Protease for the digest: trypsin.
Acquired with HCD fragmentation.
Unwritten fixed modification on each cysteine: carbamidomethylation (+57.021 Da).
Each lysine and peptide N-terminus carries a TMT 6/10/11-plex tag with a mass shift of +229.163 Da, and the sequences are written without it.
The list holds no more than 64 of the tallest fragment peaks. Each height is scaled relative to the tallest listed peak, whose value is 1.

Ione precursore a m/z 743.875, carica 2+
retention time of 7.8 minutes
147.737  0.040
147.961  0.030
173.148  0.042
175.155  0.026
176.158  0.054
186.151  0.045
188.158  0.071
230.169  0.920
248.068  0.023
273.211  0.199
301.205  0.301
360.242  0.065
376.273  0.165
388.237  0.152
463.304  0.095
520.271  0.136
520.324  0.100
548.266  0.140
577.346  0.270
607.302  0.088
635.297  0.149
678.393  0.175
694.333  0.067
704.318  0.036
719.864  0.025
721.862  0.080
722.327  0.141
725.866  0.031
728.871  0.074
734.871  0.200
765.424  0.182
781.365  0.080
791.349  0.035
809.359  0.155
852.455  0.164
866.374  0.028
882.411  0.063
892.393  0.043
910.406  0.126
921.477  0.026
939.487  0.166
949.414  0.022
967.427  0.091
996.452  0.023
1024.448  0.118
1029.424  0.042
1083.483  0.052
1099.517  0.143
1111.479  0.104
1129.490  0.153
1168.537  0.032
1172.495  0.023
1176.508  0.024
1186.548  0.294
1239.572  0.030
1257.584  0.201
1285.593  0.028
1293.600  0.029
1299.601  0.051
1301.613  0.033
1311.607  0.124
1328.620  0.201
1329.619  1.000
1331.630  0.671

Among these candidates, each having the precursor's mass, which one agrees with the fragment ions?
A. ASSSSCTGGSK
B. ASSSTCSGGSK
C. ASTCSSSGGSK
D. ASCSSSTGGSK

ASCSSSTGGSK (D). The number of matched b and y ions is 14 for A, 12 for B, 12 for C and 20 for D.

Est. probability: 0.99
Interpreted peaks:
376.273 → y1
463.304 → y2
520.324 → y3
577.346 → y4
678.393 → y5
765.424 → y6
852.455 → y7
939.487 → y8
1099.517 → y9
1186.548 → y10
301.205 → b1
388.237 → b2
548.266 → b3
635.297 → b4
722.327 → b5
809.359 → b6
910.406 → b7
967.427 → b8
1024.448 → b9
1111.479 → b10
921.477 → y8-H2O
1168.537 → y10-H2O
704.318 → b5-H2O
791.349 → b6-H2O
892.393 → b7-H2O
949.414 → b8-H2O
273.211 → a1
360.242 → a2
520.271 → a3
607.302 → a4
694.333 → a5
781.365 → a6
882.411 → a7
996.452 → a9
1083.483 → a10
734.871 → precursor-H2O^2+
248.068 → internal-SC
230.169 → whole tag